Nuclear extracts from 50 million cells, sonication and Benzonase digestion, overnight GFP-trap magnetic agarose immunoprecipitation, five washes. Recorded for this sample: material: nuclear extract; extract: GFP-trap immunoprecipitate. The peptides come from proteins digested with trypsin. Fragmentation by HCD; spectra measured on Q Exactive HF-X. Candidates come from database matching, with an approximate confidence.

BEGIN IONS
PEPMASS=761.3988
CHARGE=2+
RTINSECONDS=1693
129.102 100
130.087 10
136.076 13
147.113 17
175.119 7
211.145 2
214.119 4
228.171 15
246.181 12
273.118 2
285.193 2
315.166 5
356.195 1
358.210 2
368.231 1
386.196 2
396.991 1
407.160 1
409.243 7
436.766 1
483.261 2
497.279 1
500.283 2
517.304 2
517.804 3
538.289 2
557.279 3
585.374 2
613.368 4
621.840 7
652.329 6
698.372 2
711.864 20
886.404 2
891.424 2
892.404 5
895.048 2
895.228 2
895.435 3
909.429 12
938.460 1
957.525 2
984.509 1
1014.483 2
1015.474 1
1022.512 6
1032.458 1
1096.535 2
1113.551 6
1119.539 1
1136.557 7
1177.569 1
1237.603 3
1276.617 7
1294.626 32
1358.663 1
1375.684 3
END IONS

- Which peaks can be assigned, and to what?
  129.102 -> y(1)-H2O, 1294.626 -> y(11), 711.864 -> y(12) 2+, 147.113 -> y(1), 228.171 -> b(2), 136.076 -> imm. Y, 909.429 -> y(7), 246.181 -> y(2), 130.087 -> y(1)-NH3, 1276.617 -> b(11), 1136.557 -> y(9), 409.243 -> y(3), 1022.512 -> y(8), 652.329 -> y(5), 1113.551 -> b(10), 892.404 -> y(7)-NH3, 613.368 -> b(6), 1237.603 -> y(10), 557.279 -> b(10) 2+, 1375.684 -> b(12), 500.283 -> b(5), 538.289 -> y(4), 273.118 -> GTN internal, 285.193 -> b(3), 211.145 -> b(2)-NH3, 585.374 -> a(6), 483.261 -> b(5)-NH3, 891.424 -> y(7)-H2O, 1096.535 -> b(10)-NH3, 1119.539 -> y(9)-NH3, 368.231 -> b(4)-H2O, 1358.663 -> b(12)-NH3, 356.195 -> NIQ internal, 984.509 -> b(9)

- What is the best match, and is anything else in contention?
  VKGTNIQENEYVK (prob. 0.99)